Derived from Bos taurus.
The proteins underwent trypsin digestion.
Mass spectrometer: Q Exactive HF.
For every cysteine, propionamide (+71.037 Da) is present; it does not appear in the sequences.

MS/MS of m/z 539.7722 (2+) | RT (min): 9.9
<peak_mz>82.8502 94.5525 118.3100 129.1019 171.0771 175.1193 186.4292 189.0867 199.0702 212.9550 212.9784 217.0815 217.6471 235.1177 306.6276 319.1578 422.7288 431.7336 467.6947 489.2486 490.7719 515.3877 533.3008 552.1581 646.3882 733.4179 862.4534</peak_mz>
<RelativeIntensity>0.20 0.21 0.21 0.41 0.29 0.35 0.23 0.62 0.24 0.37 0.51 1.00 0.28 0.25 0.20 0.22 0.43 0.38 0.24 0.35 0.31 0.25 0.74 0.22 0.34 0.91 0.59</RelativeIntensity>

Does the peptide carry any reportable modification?
None.

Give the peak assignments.
175.12 = y1 +R, 533.30 = y4 +ETK, 646.39 = y5 +I, 733.42 = y6 +S, 862.45 = y7 +E, 431.73 = y7^2, 489.25 = y8^2 +D, 217.08 = b2 +TD, 422.73 = y7-18^2, 199.07 = b2-18, 189.09 = a2

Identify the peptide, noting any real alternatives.
TDESIETKR
Probability: 0.99
Not ruled out: -

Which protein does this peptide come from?
Succinate dehydrogenase assembly factor 2, mitochondrial (SDHAF2, Q3ZBC2), residues 59 to 67.

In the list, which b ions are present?
b2.